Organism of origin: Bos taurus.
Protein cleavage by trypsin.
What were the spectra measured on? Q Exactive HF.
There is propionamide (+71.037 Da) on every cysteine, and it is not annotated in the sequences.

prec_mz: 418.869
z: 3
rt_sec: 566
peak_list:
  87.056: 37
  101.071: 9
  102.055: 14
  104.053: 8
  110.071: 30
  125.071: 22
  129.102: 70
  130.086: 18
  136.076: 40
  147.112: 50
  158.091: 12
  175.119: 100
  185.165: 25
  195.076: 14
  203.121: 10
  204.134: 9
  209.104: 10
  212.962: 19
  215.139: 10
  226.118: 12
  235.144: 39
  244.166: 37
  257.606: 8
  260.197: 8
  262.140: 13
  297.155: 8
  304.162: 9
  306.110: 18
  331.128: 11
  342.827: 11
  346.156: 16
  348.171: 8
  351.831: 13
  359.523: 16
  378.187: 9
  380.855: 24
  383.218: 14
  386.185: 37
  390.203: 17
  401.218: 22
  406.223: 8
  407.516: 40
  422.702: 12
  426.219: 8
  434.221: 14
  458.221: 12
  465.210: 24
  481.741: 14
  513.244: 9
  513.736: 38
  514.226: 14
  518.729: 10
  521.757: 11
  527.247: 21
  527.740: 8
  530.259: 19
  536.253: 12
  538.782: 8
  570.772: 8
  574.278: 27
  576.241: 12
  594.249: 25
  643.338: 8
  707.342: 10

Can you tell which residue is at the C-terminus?
Lysine (K).

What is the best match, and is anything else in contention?
1. NPQAHIEGNM(+15.99)K | 99%

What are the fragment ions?
a(1)+ at 87.06, imm Q at 101.07, imm E at 102.06, imm M at 104.05, imm H at 110.07, y(1)-H2O+ at 129.10, y(1)-NH3+ at 130.09, y(1)+ at 147.11, b(2)-NH3+ at 195.08, int PQA at 297.16, y(10)+++ at 380.86, y(7)++ at 422.70, y(8)-CH4SO++ at 426.22, y(8)++ at 458.22, y(4)+ at 465.21, y(9)-H2O++ at 513.24, y(9)-NH3++ at 513.74, y(5)-CH4SO+ at 530.26, y(10)++ at 570.77, y(5)-H2O+ at 576.24, y(5)+ at 594.25, b(6)-H2O+ at 643.34, y(6)+ at 707.34